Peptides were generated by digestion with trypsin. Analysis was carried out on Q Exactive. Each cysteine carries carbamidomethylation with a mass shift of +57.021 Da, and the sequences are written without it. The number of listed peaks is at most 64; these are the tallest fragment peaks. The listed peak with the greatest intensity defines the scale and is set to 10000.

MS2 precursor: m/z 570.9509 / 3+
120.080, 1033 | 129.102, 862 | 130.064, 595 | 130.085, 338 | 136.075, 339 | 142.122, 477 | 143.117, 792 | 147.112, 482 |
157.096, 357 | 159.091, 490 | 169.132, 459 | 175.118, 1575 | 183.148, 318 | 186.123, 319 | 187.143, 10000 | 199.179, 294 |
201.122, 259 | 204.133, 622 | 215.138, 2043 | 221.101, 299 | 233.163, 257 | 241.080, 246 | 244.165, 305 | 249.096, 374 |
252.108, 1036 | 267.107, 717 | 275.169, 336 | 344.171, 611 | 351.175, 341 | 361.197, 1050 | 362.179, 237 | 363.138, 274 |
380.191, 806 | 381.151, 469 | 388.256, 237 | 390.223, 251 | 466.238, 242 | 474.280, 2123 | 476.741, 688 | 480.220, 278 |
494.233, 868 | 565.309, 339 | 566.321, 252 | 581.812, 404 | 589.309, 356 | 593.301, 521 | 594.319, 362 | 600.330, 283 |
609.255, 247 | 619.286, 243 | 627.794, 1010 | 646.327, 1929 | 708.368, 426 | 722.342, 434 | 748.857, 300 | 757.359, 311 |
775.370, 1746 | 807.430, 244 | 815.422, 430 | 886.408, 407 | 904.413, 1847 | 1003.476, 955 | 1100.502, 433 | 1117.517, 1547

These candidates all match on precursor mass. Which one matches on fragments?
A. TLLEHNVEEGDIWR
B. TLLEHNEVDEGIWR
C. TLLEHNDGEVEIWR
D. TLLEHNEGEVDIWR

TLLEHNVEEGDIWR, option A. Matched b and y ions: 16 for A, 12 for B, 11 for C and 12 for D.

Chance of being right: 99%
Identified fragments: 159.09 (imm(W)), 175.12 (y1), 187.14 (a2), 215.14 (b2), 249.10 (EH-H2O internal), 252.11 (HN internal), 267.11 (EH internal), 344.17 (y2-NH3), 351.18 (HNV internal), 361.20 (y2), 362.18 (LEH-H2O internal), 363.14 (EHN-H2O internal), 380.19 (LEH internal), 381.15 (EHN internal), 474.28 (y3), 480.22 (EHNV internal), 494.23 (LEHN internal), 589.31 (y4), 594.32 (b5), 619.29 (b11 2+), 627.79 (y10 2+), 646.33 (y5), 708.37 (b6), 748.86 (y12 2+), 757.36 (y6-H2O), 775.37 (y6), 807.43 (b7), 886.41 (y7-H2O), 904.41 (y7), 1003.48 (y8), 1100.50 (y9-NH3), 1117.52 (y9)
Probably mixed in: VGLFEPIHGSAPDIAGK (3+, m/z 569.97): 147.11 (y1), 157.10 (b2), 204.13 (y2), 275.17 (y3), 388.26 (y4), 600.33 (y6), 815.42 (y9)